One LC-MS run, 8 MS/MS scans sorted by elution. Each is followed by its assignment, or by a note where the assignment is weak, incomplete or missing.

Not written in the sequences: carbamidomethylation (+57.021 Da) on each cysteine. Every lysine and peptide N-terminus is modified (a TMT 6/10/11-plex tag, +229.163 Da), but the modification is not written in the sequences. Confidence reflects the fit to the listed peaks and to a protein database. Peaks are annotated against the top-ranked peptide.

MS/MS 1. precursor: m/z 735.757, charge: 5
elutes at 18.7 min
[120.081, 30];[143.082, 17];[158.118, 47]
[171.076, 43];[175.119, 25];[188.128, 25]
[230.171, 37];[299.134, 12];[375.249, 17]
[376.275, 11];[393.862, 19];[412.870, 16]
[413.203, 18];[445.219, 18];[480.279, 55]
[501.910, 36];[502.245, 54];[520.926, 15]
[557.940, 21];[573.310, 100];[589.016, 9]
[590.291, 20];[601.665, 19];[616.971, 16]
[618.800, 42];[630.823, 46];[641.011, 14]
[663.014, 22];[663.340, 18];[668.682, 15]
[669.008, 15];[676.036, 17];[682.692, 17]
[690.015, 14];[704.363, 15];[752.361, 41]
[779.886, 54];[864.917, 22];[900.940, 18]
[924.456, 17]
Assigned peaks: no assignments
Peptide candidates: no reliable match

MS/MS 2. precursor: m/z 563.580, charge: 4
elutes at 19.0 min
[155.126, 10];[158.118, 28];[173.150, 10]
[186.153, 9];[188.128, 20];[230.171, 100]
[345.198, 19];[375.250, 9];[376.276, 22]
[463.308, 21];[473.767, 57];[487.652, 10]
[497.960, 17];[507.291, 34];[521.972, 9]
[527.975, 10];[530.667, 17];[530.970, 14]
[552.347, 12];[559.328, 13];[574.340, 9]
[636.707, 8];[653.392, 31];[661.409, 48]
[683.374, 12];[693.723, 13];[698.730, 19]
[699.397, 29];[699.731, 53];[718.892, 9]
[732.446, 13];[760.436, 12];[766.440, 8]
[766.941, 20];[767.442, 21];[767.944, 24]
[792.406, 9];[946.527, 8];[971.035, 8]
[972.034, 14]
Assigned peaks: tag ion (230.171) | b1 (345.198) | y1 (376.276) | y2 (463.308) | b4^2+ (473.767) | b7^3+ (507.291) | b8^3+ (530.970) | prec-NH3^4+ (559.328) | SKE internal (574.340) | y8^2+ (653.392) | y4 (661.409) | y5 (732.446) | b7^2+ (760.436) | b4 (946.527)
Peptide candidates: {"DKEDSKEAPTSK": 0.99}
Modifications: only the fixed ones; Theoretical neutral mass: 2250.2879 Da; Source protein: Triadin (Trdn, E9Q9K5); Position in protein: 607-618; Order not shown by the fragments: K2-D4, S5-E7, P9-T10

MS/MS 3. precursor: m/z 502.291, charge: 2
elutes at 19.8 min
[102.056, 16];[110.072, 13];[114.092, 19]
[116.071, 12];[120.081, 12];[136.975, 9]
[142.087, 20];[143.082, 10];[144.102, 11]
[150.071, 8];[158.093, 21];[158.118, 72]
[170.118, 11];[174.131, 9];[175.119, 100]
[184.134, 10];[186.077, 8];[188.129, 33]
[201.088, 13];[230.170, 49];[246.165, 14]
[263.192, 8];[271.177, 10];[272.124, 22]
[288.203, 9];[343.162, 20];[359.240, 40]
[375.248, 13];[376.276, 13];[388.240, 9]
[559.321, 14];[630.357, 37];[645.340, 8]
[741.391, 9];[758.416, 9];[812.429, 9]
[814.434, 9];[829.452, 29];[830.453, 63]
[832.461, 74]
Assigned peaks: immonium E (102.056) | y1-NH3 (158.093) | y1 (175.119) | tag ion (230.170) | y2-NH3 (271.177) | EAA internal (272.124) | y2 (288.203) | y3 (359.240) | y5 (559.321) | b4 (645.340) | b6-NH3 (812.429)
Peptide candidates: {"SQEAALR": 0.60}

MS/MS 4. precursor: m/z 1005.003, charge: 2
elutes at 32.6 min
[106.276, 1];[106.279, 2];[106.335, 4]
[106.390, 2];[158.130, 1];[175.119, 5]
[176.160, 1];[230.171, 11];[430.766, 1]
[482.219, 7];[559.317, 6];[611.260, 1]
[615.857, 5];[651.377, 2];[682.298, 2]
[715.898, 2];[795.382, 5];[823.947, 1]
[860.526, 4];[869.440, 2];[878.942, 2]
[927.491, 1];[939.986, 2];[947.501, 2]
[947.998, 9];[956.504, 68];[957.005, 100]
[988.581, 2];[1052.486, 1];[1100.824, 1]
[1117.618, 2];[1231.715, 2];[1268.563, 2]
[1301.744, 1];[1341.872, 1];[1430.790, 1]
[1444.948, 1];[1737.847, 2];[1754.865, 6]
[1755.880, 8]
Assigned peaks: no assignments
Peptide candidates: unidentified

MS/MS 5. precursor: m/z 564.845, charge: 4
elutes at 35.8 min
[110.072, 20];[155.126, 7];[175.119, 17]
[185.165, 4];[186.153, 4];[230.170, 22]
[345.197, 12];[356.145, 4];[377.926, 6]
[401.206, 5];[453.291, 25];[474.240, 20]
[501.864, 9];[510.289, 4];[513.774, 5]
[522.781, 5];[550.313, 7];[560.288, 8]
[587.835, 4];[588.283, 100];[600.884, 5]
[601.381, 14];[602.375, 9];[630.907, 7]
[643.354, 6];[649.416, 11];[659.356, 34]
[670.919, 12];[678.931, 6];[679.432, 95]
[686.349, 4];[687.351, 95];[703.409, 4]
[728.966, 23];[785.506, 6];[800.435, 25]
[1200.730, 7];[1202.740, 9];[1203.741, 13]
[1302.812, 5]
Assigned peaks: y1 (175.119) | tag ion (230.170) | b1 (345.197) | PEE internal (356.145) | y5^3+ (377.926) | y7^3+ (453.291) | b2 (474.240) | y4^2+ (501.864) | a3 (560.288) | b3 (588.283) | y6^2+ (630.907) | a4 (659.356) | y7-NH3^2+ (670.919) | y7^2+ (679.432) | b4 (687.351) | y8^2+ (728.966) | y9^2+ (785.506) | b5 (800.435)
Peptide candidates: {"DENVIVPEEIKKR": 0.99}
Modifications: only the fixed ones; Theoretical neutral mass: 2255.3458 Da; Source protein: Titin (Ttn, A2ASS6); Position in protein: 16505-16517; Order not shown by the fragments: I10-K12

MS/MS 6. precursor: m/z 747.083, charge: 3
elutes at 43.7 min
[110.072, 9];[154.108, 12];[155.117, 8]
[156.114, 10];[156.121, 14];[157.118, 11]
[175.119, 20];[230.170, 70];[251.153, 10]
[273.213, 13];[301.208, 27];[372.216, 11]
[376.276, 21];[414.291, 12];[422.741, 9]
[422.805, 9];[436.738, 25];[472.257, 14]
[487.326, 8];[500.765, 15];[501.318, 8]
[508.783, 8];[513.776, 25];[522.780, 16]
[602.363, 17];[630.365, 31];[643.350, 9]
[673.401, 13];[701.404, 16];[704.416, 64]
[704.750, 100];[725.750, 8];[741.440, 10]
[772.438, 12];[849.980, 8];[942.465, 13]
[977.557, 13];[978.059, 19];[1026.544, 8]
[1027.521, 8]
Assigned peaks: no assignments
Peptide candidates: no confident match

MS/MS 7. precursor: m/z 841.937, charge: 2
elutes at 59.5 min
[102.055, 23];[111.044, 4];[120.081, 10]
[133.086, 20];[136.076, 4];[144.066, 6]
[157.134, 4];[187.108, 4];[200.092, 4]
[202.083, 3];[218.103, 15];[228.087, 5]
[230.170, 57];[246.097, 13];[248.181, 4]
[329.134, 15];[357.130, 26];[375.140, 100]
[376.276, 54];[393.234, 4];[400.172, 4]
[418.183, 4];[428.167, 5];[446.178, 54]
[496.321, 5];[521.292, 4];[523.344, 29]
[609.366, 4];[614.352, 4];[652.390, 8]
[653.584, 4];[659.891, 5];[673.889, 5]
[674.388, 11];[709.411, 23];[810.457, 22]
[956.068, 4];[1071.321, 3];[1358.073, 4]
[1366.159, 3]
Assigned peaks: no assignments
Peptide candidates: no reliable match

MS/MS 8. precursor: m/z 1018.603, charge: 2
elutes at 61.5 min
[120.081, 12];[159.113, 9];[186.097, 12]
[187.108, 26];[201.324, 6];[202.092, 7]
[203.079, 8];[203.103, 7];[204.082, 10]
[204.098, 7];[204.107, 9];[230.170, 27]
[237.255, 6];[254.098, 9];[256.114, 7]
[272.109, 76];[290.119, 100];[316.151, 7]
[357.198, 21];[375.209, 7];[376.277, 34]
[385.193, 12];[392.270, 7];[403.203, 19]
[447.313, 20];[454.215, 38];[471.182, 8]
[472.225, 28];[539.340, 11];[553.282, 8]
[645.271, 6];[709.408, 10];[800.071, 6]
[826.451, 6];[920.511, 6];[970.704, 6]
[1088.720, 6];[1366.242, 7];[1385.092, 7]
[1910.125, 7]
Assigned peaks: no assignments
Peptide candidates: unidentified

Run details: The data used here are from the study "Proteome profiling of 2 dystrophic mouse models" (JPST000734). The sample derives from Mus musculus. For digestion, trypsin was used. Instrument and fragmentation method: Q Exactive, HCD.